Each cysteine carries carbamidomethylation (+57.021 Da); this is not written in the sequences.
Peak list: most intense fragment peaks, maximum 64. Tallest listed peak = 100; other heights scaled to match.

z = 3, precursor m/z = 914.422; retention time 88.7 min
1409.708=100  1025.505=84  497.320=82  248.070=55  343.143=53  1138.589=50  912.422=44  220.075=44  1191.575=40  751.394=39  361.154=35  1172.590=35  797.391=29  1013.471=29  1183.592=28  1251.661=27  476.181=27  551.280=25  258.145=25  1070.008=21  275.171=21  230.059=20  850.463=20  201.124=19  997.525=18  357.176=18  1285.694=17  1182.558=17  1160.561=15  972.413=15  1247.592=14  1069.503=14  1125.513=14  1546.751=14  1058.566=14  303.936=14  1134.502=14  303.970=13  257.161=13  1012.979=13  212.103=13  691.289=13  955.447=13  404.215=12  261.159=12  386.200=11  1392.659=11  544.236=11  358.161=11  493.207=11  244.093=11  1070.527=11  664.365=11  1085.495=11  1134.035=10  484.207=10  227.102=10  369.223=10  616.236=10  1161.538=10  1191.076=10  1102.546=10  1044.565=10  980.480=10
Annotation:
y2 +QK 275.171
y3 +E 404.215
y4 +F 551.280
y5 +L 664.365
y6 +S 751.394
y7 +V 850.463
y8 +F 997.525
y9 +W 1183.592
y11 +PE 1409.708
y12 +H 1546.751
y15(2+) +DTF 955.447
y16(2+) +D 1012.979
y17(2+) +L 1069.503
y19(2+) +DQ 1191.076
y20(2+) +L 1247.592
b2 +CS 248.070
b3 +L 361.154
b4 +D 476.181
y2-18 257.161
y2-17 258.145
y3-18 386.200
y11-17 1392.659
y19-17(2+) 1182.558
b2-18 230.059
b3-18 343.143
a2 220.075
int SL 201.124
int PE 227.102
int DQ 244.093
int LF 261.159
int LDQ 357.176
y17(2+) M+1 1070.008
Sequence: CSLDQLDDTFHPEWFVSLFEQK
Probability correct: 99%
Close rivals: none
Theoretical neutral mass: 2740.2479 Da; Bonds covered: 16 of 21; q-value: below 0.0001; Protein's organism: Mus musculus; Measured neutral mass: 2740.244 Da

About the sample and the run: This one is from Mus musculus. Enzyme: trypsin. Instrument: Q Exactive HF (fragmentation by HCD).